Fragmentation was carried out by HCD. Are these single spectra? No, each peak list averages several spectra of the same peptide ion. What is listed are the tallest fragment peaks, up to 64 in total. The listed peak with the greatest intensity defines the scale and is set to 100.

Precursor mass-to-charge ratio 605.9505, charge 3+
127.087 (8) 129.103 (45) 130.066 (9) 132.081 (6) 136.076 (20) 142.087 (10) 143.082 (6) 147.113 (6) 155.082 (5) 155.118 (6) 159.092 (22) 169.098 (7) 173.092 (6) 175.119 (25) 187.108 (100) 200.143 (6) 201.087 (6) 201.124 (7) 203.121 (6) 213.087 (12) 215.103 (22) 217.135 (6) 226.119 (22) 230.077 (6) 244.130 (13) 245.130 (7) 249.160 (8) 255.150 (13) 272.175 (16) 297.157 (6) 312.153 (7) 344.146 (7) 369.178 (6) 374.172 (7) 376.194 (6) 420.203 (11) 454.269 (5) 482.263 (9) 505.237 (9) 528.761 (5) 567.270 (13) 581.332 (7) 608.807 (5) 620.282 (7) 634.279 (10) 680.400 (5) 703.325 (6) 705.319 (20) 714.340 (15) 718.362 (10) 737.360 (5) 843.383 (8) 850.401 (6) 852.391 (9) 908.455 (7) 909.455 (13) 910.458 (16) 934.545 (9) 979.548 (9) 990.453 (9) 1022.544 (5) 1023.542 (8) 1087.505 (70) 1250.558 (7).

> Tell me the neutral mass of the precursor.
The neutral mass is 1814.830 Da, from (m/z − 1.00728) × 3.

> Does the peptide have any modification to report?
Negative.

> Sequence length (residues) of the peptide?
15 residues long.

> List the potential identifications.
{"DVEAADKPFEFFMNR": "99%"}

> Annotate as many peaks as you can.
y(1) at 175.119, y(3) at 420.203, y(4) at 567.270, y(5) at 714.340, y(6) at 843.383, y(7) at 990.453, y(8) at 1087.505, b(2) at 215.103, b(3) at 344.146, a(2) at 187.108, int. PFE at 374.172